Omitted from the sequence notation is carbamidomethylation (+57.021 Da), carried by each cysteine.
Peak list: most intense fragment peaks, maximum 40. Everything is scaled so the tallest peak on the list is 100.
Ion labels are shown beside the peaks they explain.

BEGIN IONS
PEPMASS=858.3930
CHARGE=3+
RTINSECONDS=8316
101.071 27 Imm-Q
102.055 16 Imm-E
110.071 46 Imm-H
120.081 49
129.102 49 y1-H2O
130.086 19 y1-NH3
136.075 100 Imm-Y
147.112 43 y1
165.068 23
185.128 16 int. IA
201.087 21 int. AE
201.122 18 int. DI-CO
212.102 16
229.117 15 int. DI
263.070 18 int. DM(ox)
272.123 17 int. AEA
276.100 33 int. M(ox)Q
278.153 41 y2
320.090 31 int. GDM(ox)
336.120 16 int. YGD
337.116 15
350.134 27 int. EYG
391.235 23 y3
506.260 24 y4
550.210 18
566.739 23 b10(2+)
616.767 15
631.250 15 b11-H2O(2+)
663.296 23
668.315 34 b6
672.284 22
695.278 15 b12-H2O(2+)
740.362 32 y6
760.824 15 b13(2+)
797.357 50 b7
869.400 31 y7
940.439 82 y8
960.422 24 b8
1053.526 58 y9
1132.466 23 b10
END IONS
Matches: {"M(ox)VHNGIEYGDM(ox)QLIAEAYDIMK": "99%"}
Monoisotopic mass: 2572.1648 Da
Share of listed intensity explained: 85%
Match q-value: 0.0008

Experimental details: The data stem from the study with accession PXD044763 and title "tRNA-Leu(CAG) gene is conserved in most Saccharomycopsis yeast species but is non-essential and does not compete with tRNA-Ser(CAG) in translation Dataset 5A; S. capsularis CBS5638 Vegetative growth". Sample organism: Saccharomycopsis capsularis. The proteins had been digested by trypsin. MS instrument: Q Exactive | fragmentation: HCD.